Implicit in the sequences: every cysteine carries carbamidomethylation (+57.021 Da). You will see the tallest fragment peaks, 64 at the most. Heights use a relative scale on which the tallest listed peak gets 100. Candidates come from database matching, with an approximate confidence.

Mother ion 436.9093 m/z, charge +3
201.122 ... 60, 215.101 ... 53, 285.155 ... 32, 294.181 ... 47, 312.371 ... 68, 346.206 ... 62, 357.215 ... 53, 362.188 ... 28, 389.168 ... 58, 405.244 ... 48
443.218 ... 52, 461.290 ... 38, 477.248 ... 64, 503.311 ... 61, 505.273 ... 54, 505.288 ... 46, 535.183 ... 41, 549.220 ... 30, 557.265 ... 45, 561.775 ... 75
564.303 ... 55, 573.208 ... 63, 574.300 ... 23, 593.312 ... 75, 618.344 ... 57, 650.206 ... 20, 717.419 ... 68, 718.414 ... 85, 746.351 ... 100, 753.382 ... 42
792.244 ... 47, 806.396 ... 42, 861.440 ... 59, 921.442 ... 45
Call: KYNVSVDDLKK
Posterior probability: 99%
Close rivals: none
PTMs: none
Elemental formula: C58H97N15O19
Error: -1.9 ppm
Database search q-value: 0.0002
Order not shown by the fragments: K1-V4, L9-K11
Ions assigned:
ion	m/z
y4	503.311
y5	618.344
y6	717.419
b4	505.273
b7	806.396
b8	921.442
b5-H2O	574.300

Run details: The sample was obtained from Flavobacterium johnsoniae. Conditions of this sample: medium: CYE medium. Peptides were produced with trypsin as the protease. The data come from timsTOF Pro.